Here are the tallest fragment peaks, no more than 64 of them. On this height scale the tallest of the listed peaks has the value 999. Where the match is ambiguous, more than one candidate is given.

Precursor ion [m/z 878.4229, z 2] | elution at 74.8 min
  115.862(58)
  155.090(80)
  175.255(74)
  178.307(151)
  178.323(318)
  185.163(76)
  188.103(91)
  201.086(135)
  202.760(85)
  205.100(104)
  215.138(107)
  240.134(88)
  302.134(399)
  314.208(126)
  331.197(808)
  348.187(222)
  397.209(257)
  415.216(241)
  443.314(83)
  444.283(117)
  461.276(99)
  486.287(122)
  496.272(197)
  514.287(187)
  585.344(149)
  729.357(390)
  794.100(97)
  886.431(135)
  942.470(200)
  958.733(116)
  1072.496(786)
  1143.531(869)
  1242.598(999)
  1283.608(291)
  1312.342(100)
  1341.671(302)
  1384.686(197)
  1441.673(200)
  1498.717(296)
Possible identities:
#1 GSLGGTC(nem)LNVGC(nem)IPSK	0.99
PTMs: N-ethylmaleimide on C7 and N-ethylmaleimide on C12 | Precursor error: -1.1 ppm | Matched intensity: 26% | Bond coverage: 7 of 15 | Neutral mass: 1754.831 Da
Peak identities: y3 = 331.197, y6 = 729.357, y13 = 1498.717, y10 = 1283.608, y8 = 942.470, y12 = 1441.673, y4 = 444.283, b3-H2O = 240.134
Likely also present: AETLVVAGEFDYLSNK (2+, m/z 878.44): b2 = 201.086, b3 = 302.134, y3 = 348.187, b4 = 415.216, b5 = 514.287, y7 = 886.431, y9 = 1072.496, y10 = 1143.531, y11 = 1242.598, y12 = 1341.671

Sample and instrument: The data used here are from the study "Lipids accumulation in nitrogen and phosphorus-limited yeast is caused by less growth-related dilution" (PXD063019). Species listed for the study: Yarrowia lipolytica and Rhodotorula toruloides. Experimental condition: strain: IFO0880; material: cells; method: label-free data-dependent acquisition, Orbitrap Fusion Lumos. The sample was digested using trypsin. For these spectra the fragmentation method was HCD.